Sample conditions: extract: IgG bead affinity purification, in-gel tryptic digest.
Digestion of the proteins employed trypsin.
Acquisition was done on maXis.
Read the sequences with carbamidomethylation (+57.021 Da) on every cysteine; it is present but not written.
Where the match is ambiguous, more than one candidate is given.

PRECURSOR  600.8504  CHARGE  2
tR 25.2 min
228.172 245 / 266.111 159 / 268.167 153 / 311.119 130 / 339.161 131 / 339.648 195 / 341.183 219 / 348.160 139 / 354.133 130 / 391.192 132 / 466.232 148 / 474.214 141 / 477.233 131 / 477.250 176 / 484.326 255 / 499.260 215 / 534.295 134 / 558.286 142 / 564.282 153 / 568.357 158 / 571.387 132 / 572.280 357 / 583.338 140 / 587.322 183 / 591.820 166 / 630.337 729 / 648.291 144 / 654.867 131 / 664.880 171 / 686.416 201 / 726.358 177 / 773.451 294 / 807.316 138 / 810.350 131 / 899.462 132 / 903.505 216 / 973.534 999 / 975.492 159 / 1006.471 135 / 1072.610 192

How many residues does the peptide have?
Length: 11 residues.

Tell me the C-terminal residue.
Arginine, i.e. R.

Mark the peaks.
571.39 [y5]; 686.42 [y6 +D]; 773.45 [y7 +S]; 973.53 [y9 +AE]; 1072.61 [y10 +V]; 228.17 [b2 +KV]

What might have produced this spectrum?
KVAESDALIVR, very high, 99%

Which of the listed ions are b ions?
b2.

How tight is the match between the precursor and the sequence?
Taking 600.8510 as the calculated m/z, the error equals -0.9 ppm.

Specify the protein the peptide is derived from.
D-3-phosphoglycerate dehydrogenase 2, chloroplastic (PGDH2, O04130), residues 119 to 129.